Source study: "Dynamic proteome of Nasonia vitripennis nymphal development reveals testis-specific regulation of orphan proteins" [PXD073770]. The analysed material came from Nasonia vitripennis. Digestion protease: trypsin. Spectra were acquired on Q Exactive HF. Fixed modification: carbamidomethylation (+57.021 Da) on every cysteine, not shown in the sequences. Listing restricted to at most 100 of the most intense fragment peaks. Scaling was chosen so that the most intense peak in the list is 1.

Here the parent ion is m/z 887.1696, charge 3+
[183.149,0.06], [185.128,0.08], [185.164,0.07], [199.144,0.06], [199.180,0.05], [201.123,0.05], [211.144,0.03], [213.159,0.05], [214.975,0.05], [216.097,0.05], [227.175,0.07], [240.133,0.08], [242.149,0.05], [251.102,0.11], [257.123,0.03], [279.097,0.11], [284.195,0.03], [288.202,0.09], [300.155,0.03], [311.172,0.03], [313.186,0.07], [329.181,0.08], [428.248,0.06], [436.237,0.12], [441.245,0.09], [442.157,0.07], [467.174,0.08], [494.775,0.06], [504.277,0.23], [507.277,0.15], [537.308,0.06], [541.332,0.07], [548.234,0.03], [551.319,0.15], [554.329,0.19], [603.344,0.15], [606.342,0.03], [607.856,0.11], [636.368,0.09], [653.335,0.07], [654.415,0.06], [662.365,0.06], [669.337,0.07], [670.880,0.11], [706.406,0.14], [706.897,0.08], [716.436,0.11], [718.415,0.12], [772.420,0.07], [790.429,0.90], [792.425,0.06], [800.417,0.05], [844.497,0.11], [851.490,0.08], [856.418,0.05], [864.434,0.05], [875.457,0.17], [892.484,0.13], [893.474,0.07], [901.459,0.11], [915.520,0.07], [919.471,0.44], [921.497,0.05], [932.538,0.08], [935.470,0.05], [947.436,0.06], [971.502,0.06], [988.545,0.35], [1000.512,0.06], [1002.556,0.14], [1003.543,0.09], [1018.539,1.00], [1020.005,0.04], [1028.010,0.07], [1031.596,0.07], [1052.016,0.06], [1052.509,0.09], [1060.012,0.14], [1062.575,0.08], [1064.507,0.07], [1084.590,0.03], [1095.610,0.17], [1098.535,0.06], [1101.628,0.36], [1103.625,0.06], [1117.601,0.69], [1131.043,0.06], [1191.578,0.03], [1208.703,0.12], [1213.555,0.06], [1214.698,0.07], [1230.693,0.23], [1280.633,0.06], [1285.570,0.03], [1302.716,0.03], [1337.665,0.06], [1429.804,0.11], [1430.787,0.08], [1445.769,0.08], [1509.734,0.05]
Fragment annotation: y4 = 436.237 | y5 = 507.277 | y6 = 606.342 | y8 = 790.429 | y9 = 919.471 | y10 = 1018.539 | y11 = 1117.601 | y12 = 1230.693 | y15 = 1445.769 | b2 = 185.128 | b3 = 300.155 | b4 = 428.248 | b5 = 541.332 | b8 = 875.457 | b9 = 988.545 | b9²⁺ = 494.775 | b10 = 1101.628 | b10²⁺ = 551.319 | b11 = 1214.698 | b11²⁺ = 607.856 | b12²⁺ = 636.368 | b14 = 1429.804 | y8-H2O = 772.420 | y9-H2O = 901.459 | y10-H2O = 1000.512 | b9-NH3 = 971.502 | b10-NH3 = 1084.590 | b13-H2O²⁺ = 670.880 | b14-H2O²⁺ = 706.406 | b14-NH3²⁺ = 706.897 | b22-H2O²⁺ = 1103.625 | int. LV-CO = 185.164 | int. VV = 199.144 | int. LL-CO = 199.180 | int. LV = 213.159 | int. GSA = 216.097 | int. LL = 227.175 | int. LLG = 284.195 | int. LGSA = 329.181
Ranked matches:
- AIDKLNGYLLLGSALVVEPSVASTTK (prob. 99%)
Modifications: none; Formula: C120H203N29O38; Theoretical neutral mass: 2658.4844 Da; Matched intensity: 58%; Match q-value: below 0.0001; Measured neutral mass: 2658.487 Da; Residues whose order the peaks leave open: A1-I2, N6-Y8, S13-A14, P19-S20, S23-K26
Probable co-eluting peptide: ALQQLPTVIADNGGYDSAQLVSELR (3+, m/z 886.80): y2 = 288.202 | b3 = 313.186 | b4 = 441.245 | y4 = 504.277 | b5 = 554.329 | y5 = 603.344 | b8 = 851.490 | y8 = 915.520 | y9 = 1002.556 | y12 = 1337.665